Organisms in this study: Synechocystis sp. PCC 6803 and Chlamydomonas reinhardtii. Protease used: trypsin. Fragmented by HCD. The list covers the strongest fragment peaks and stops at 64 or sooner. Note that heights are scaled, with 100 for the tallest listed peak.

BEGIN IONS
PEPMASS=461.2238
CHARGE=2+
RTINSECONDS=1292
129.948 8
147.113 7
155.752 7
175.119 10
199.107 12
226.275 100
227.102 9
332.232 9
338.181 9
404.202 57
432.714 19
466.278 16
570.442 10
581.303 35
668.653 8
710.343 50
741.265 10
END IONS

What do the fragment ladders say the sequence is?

For the precursor at m/z 461.2238 in charge state 2+, the neutral mass is 920.433 Da.

Take water plus a proton (19.018) as the start and read the y series from the C-terminus:
y1 175.119: +156.101 = R
y2 338.181: +163.062 = Y
y3 466.278: +128.097 = K
y4 581.303: +115.025 = D
y5 710.343: +129.040 = E
Beyond the last y ion, up to the whole peptide (MH+): 211.10 = a gap (could be N + P, in either order)

That gives [gap 211.10]EDKYR; these steps do not settle the rest.

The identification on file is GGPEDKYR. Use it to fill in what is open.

211.10: GGP, 211.096 by calculation
Its calculated mass is 920.435 Da, and the precursor gives 920.433.

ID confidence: 99%
Fragment annotation:
  175.12 y1
  199.11 int. PE-CO
  227.10 int. PE
  338.18 y2
  404.20 y6^2
  432.71 y7^2
  466.28 y3
  581.30 y4
  710.34 y5